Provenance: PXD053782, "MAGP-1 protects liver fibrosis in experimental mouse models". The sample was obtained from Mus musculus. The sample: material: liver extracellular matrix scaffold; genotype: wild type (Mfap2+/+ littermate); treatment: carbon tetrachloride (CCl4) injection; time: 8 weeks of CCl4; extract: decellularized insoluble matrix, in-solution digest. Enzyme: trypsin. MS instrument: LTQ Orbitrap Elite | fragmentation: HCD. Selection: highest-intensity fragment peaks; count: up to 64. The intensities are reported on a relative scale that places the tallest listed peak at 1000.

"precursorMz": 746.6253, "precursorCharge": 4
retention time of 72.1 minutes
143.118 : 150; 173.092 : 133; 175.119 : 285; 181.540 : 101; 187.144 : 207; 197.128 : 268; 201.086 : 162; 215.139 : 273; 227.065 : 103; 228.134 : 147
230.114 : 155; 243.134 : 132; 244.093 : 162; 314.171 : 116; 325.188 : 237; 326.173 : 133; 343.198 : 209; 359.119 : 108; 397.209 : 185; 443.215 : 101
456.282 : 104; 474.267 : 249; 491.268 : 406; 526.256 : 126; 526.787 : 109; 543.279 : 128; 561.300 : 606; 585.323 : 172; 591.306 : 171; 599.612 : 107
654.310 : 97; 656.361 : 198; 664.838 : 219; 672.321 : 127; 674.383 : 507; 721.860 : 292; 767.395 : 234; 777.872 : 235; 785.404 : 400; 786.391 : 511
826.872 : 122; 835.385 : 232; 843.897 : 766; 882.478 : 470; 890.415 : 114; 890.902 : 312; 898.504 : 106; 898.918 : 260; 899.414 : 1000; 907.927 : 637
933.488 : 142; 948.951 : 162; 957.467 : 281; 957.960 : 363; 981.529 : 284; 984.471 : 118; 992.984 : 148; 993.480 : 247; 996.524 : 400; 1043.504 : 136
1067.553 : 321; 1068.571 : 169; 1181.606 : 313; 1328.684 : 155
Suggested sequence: LTQLEAELTAVQDENFNANHALSGLER (prob. 99%)
PTMs: none; Elemental formula: C127H203N37O46; Matched intensity: 83%; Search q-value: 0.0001; Protein: Laminin subunit beta-2 (Lamb2, Q61292); Protein positions: 1277-1303; Observed mass: 2982.472 Da; Order not shown by the fragments: L1-T2, H20-A21, G24-E26
Peak labels:
173.092,internal TA
175.119,y1
187.144,a2
197.128,b2-18
201.086,internal EA
215.139,b2
228.134,internal VQ
230.114,internal TQ
243.134,internal LE
244.093,internal QD
314.171,internal LEA
325.188,b3-18
326.173,b3-17
343.198,b3
359.119,internal DEN
443.215,internal LEAE
456.282,b4
474.267,y4
561.300,y5
585.323,b5
591.306,y11^2
656.361,b6
664.838,y12^2
674.383,y6
721.860,y13^2
767.395,b7-18
777.872,y14-17^2
785.404,b7
786.391,y14^2
835.385,y15-17^2
843.897,y15^2
882.478,y8
898.918,y16-18^2
899.414,y16-17^2
907.927,y16^2
948.951,y17-17^2
957.467,y17^2
957.960,y17^2 M+1
981.529,b9-18
984.471,y18-17^2
992.984,y18^2
993.480,y18^2 M+1
996.524,y9
1043.504,y19^2
1067.553,y10
1181.606,y11
1328.684,y12